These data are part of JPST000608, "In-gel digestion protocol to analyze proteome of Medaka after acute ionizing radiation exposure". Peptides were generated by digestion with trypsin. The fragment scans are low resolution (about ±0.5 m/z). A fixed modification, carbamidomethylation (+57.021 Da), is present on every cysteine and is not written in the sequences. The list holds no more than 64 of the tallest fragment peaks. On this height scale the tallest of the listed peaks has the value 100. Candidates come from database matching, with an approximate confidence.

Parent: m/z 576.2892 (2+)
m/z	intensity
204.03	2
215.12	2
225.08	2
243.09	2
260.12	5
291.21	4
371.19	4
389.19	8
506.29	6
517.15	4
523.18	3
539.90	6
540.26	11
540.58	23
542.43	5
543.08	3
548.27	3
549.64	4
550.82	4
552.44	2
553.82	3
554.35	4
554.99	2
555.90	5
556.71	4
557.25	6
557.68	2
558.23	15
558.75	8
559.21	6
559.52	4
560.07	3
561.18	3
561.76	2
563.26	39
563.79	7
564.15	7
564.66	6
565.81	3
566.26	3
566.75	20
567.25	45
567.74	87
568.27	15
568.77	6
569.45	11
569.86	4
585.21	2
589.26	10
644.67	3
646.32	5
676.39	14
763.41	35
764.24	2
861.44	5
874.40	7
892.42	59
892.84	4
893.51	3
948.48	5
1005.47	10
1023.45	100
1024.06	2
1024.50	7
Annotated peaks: 291.21 is y3 | 506.29 is y5 | 563.26 is y6 | 676.39 is y7 | 763.41 is y8 | 892.42 is y9 | 1023.45 is y10 | 260.12 is b2 | 389.19 is b3 | 589.26 is b5 | 646.32 is b6 | 861.44 is b8 | 948.48 is b9 | 1005.47 is b10 | 874.40 is y9-18 | 243.09 is b2-17 | 371.19 is b3-18 | 567.74 is precursor-18(2+) | 764.24 is y8 M+1
Candidates, best first: {"KMESLGSQSGK": 0.99}
PTMs: none | Calculated mass: 1150.5652 Da | Precursor error: -1.2 ppm | Intensity explained: 58% | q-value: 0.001 | Residues the ladder does not order: S7-Q8